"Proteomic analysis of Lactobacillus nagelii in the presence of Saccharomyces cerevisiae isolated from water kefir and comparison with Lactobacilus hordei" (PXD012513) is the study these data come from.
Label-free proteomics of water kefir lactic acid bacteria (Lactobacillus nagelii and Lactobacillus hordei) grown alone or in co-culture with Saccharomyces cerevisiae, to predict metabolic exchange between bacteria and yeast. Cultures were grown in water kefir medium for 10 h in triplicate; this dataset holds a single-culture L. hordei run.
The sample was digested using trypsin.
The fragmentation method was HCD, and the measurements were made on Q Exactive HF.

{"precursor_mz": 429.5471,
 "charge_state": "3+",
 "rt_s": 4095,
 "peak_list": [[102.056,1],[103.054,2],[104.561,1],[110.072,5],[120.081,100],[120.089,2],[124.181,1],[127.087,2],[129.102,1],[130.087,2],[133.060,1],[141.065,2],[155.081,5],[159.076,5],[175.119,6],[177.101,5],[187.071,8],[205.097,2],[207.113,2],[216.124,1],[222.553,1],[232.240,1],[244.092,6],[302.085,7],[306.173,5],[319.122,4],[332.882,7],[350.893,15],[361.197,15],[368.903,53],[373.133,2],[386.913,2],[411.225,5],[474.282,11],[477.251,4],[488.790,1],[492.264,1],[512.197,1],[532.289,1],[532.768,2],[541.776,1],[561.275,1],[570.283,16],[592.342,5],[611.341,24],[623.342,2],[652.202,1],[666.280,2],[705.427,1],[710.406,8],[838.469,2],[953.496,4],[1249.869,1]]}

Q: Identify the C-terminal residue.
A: It is arginine (R).

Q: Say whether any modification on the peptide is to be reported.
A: Nope.

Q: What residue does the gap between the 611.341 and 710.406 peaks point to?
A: Between the peaks lies a gap of 99.065, matching valine (V), for which the residue mass is 99.068.

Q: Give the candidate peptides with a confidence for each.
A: FGEDQVHIWR
Match confidence: very high

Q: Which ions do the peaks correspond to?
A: 175.119 -> y1 +R | 361.197 -> y2 +W | 474.282 -> y3 +I | 611.341 -> y4 +H | 306.173 -> y4++ | 710.406 -> y5 +V | 838.469 -> y6 +Q | 953.496 -> y7 +D | 477.251 -> y7++ | 541.776 -> y8++ +E | 570.283 -> y9++ +G | 205.097 -> b2 +FG | 411.225 -> y6-NH3++ | 532.768 -> y8-H2O++ | 561.275 -> y9-H2O++ | 177.101 -> a2 | 159.076 -> internal-GE-CO | 187.071 -> internal-GE | 244.092 -> internal-DQ | 373.133 -> internal-EDQ | 102.056 -> imm. E | 110.072 -> imm. H | 120.081 -> imm. F

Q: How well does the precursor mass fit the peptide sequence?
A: The calculated m/z comes out at 429.5474, for an error of -0.7 ppm.

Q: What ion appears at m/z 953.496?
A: The peak at m/z 953.496 is the ion y7, which here means the last 7 residues (DQVHIWR), charge 1+.